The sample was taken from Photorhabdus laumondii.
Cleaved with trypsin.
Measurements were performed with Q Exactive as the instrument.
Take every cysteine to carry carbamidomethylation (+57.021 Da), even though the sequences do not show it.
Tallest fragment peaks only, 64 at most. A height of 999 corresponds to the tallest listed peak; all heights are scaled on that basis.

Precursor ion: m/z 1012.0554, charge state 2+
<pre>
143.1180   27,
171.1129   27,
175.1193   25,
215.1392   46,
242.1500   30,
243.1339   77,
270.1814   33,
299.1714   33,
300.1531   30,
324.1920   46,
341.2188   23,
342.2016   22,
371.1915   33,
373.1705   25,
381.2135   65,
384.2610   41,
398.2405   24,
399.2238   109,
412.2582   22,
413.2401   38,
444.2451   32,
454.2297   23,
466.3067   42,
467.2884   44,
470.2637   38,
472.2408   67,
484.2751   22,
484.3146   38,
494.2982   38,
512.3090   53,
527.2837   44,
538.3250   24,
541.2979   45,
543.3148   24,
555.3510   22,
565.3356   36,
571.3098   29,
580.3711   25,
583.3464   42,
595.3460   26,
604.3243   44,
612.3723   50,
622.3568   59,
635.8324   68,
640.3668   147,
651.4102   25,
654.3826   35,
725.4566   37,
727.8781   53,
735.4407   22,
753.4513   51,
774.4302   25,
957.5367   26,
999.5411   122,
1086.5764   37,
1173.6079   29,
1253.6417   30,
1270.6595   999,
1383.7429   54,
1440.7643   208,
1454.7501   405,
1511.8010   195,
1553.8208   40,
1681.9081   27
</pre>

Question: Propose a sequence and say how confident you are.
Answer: ELVGIAGLPSSPQGINLMAR [confident]

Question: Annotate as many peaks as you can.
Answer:
y1+: 175.1193
y5+: 604.3243
y7+: 774.4302
y9+: 999.5411
y10+: 1086.5764
y11+: 1173.6079
y12+: 1270.6595
y12++: 635.8324
y13+: 1383.7429
y14+: 1440.7643
y15+: 1511.8010
y17+: 1681.9081
b2+: 243.1339
b3+: 342.2016
b4+: 399.2238
b5+: 512.3090
b6+: 583.3464
b7+: 640.3668
b8+: 753.4513
y12-NH3+: 1253.6417
b3-H2O+: 324.1920
b4-H2O+: 381.2135
b5-H2O+: 494.2982
b6-H2O+: 565.3356
b7-H2O+: 622.3568
b8-H2O+: 735.4407
a2+: 215.1392
a5+: 484.3146
a6+: 555.3510
a7+: 612.3723
a8+: 725.4566
int GIA: 242.1500
int LVG: 270.1814
int QGI: 299.1714
int INL: 341.2188
int GINL: 398.2405
Likely co-fragmented peptide: GLSDVVPGDEVIVEVEGVGR, charge 2, m/z 1013.03; its peaks: b2+ 171.1129, b4+ 373.1705, b5+ 472.2408, b6+ 571.3098, y9+ 957.5367, y14+ 1454.7501, y15+ 1553.8208